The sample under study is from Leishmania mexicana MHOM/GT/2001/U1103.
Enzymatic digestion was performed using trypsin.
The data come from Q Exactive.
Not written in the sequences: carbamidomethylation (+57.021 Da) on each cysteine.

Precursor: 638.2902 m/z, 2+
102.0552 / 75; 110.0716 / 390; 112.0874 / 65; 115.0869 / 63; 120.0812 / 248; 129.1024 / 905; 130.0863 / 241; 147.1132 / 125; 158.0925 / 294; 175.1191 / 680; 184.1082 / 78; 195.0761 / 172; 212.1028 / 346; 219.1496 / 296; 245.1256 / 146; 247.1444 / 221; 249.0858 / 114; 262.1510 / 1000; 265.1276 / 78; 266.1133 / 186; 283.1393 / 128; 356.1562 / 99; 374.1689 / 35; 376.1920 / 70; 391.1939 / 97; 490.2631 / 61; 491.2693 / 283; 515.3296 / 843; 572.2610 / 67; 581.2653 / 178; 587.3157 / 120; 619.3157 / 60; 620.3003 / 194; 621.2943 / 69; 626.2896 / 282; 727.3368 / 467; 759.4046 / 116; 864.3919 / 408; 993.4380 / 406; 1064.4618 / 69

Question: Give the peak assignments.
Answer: 175.1191: y1 +R, 376.1920: y3 +SN, 626.2896: y5 +SY, 727.3368: y6 +T, 864.3919: y7 +H, 993.4380: y8 +E, 1064.4618: y9 +A, 581.2653: y10(2+) +P, 212.1028: b2 +NP, 283.1393: b3 +A, 158.0925: y1-NH3, 572.2610: y10-H2O(2+), 195.0761: b2-NH3, 265.1276: b3-H2O, 266.1133: b3-NH3, 184.1082: a2, 102.0552: imm(E), 110.0716: imm(H), 112.0874: imm(R-NH3)

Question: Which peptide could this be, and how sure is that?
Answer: NPAEHTSYSNR
Probability correct: 99%

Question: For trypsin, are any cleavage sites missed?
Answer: None.